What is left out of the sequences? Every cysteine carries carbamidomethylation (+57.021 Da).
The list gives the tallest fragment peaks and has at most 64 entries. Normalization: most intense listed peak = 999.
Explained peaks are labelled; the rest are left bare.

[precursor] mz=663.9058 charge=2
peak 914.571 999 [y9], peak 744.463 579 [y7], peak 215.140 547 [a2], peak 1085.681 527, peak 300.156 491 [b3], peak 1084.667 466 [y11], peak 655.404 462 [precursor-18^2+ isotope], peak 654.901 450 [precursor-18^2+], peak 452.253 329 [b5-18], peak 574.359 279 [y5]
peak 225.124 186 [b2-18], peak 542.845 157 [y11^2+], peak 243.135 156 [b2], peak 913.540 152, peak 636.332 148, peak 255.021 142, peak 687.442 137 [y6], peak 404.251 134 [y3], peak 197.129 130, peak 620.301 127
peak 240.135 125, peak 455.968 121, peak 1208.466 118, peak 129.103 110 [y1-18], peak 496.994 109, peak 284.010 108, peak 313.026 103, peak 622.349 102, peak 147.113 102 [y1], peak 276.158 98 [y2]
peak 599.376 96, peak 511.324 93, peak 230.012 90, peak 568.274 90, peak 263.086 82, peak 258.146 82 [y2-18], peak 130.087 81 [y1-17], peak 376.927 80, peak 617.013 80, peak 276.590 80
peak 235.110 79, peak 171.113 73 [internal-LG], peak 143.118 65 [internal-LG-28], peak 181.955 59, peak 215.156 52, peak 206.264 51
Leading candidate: ELGLGLGLGLKEK
Assignment confidence: 99%
Modifications: none
Error: +3.9 ppm
Protein match: RNA-binding protein 42 (RBM42, Q9BTD8)
Protein positions: 236-248
Measured neutral mass: 1325.797 Da
Stretches of unproven order: E1-L2, G5-L6, G9-L10

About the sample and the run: Species sampled: Homo sapiens. The proteins were cleaved with trypsin. The technique used to fragment the peptides was HCD.